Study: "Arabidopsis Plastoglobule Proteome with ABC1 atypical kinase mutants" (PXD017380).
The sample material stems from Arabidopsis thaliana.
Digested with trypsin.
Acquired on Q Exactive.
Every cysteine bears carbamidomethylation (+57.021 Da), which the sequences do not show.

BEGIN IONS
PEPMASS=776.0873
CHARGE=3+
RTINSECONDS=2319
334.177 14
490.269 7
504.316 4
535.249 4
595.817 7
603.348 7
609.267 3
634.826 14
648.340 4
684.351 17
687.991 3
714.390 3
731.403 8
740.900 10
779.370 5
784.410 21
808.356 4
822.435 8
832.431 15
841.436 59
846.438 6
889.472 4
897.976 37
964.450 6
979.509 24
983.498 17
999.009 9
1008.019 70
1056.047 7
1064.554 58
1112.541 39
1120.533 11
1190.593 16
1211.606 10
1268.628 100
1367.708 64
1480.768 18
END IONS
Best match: VVLGYLNSLVGVEHDQLNAASK (near certain)
Formula: C103H168N28O33; Cleavages seen: 16 of 21; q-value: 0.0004; Neutral mass: 2325.240 Da; Stretches of unproven order: N18-K22
Marked peaks: y12 1268.63, y19++ 1008.02, y13 1367.71, y16++ 841.44, y20++ 1064.55, y10 1112.54, y17++ 897.98, y18++ 979.51, y15++ 784.41, y14 1480.77, y9 983.50, y13++ 684.35, y16-H2O++ 832.43, y12++ 634.83, internal LGY 334.18, y11 1211.61, y14++ 740.90, y19-H2O++ 999.01, y7 731.40, y5 490.27, y6 603.35, y20-NH3++ 1056.05, y8 846.44, y17-NH3++ 889.47, y7-NH3 714.39